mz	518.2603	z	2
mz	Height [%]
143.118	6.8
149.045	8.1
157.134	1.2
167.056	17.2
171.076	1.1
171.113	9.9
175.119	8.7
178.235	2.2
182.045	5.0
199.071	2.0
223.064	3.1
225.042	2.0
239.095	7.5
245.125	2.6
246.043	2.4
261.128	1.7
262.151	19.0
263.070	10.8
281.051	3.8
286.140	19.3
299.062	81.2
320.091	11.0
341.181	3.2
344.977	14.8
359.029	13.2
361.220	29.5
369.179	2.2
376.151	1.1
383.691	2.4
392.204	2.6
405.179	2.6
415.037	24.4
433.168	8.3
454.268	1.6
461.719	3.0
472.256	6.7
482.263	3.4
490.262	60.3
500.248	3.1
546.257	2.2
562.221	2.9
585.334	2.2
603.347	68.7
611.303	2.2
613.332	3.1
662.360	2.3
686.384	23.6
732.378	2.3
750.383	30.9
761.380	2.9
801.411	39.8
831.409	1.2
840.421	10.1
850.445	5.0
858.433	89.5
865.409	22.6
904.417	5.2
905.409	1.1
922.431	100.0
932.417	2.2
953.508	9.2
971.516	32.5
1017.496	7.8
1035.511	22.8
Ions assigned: [(922.431, "y8"), (858.433, "y8-CH4SO"), (603.347, "y5"), (490.262, "y4"), (801.411, "y7-CH4SO"), (750.383, "y6"), (361.220, "y3"), (686.384, "y6-CH4SO"), (1035.511, "prec"), (865.409, "y7"), (286.140, "b3"), (262.151, "y2"), (320.091, "internal-GDM[Oxidation]"), (263.070, "internal-DM[Oxidation]"), (171.113, "b2"), (175.119, "y1"), (143.118, "a2"), (472.256, "y4-H2O"), (904.417, "y8-H2O"), (482.263, "b5-CH4SO"), (461.719, "y8++"), (245.125, "y2-NH3"), (732.378, "y6-H2O"), (369.179, "b4-CH4SO"), (611.303, "b6-CH4SO"), (585.334, "y5-H2O"), (546.257, "b5"), (261.128, "internal-M[Oxidation]L"), (905.409, "y8-NH3")]
Matches:
1. LGDM[Oxidation]LEVSR	confident, 99%
Mods: oxidation on M4
Molecular formula: C42H74N12O16S
Error: -0.6 ppm
Matched intensity: 67%
Bond coverage: 8 of 8
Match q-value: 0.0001
Precursor neutral mass: 1034.506 Da
Order taken from the database: none

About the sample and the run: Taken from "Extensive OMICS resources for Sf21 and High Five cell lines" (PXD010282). The study's record names Spodoptera frugiperda and Trichoplusia ni. Recorded for this sample: strain: High Five; material: cells; extract: tryptic peptides, high pH reversed-phase prefractionated; method: MaxQuant Andromeda peak list, HCD FTMS. Peptides were produced with trypsin as the protease. Peaks come from MaxQuant's processed lists, in which most multiply charged fragments are given as 1+.